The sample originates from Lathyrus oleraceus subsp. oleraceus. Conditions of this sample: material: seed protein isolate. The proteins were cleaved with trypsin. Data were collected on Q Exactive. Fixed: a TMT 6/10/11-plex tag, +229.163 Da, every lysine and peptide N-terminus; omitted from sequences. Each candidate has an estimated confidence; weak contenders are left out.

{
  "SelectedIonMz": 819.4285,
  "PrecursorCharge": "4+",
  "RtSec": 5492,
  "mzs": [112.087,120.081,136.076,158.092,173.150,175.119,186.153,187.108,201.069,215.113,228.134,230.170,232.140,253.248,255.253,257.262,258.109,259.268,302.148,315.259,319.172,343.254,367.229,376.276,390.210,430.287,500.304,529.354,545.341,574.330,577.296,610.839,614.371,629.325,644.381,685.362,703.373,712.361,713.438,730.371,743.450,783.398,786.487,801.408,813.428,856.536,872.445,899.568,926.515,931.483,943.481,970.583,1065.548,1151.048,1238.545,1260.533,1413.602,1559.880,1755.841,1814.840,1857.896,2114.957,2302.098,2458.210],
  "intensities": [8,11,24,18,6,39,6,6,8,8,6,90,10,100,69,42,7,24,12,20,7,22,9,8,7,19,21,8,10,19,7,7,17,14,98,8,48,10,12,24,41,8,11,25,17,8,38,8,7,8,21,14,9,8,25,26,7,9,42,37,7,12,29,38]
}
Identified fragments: [(175.119, "y1 +R"), (545.341, "y5"), (786.487, "y7 +QL"), (899.568, "y8 +I"), (367.229, "b1 +H"), (629.325, "b3 +FD"), (730.371, "b4 +T"), (801.408, "b5 +A"), (872.445, "b6 +A"), (943.481, "b7 +A"), (158.092, "y1-17"), (712.361, "b4-18"), (783.398, "b5-18"), (112.087, "imm R-17"), (120.081, "imm F"), (136.076, "imm Y"), (230.170, "whole tag")]
Match: HFDTAAAYGSEQALGEALNEAIQLGLVTR (prob. 90%)
Modified residues: only the fixed ones; Molecular formula: C141[13C]4H229N38[15N]O47; Explained intensity: 27%; Cleavages seen: 10 of 28; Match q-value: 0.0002; Order taken from the database: F2-D3, Y8-A21, Q23-L24, G25-T28